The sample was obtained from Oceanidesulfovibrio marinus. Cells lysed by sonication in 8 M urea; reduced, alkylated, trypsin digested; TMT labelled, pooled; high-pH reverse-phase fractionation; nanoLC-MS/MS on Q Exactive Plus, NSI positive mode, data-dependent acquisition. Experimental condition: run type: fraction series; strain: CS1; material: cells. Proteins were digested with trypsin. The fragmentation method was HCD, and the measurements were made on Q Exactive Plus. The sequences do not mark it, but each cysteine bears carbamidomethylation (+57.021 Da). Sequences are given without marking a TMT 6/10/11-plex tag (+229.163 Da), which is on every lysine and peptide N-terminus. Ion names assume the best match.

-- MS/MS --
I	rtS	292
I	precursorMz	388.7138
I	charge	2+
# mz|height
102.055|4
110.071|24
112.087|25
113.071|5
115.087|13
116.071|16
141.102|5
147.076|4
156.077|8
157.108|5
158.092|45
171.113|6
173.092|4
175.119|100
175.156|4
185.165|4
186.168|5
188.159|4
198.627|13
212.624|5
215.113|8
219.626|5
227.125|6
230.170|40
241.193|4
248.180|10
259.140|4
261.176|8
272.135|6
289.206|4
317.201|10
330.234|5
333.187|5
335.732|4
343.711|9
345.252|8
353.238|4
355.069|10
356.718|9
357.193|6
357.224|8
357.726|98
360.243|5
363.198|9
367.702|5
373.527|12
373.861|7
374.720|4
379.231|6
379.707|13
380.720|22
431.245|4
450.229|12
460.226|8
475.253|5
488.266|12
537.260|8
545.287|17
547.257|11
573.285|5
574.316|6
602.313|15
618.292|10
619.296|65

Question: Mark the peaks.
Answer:
175.119 → y1 +R
460.226 → y6
317.201 → b1 +S
431.245 → b3 +GG
488.266 → b4 +G
545.287 → b5 +G
602.313 → b6 +G
157.108 → y1-H2O
158.092 → y1-NH3
215.113 → y2-NH3
272.135 → y3-NH3
289.206 → a1
574.316 → a6
379.707 → prec-H2O++
112.087 → R-NH3 immonium
230.170 → whole tag

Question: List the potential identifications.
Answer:
1) SGGGGGR: high

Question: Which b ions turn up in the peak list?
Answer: b1, b3, b4, b5 and b6.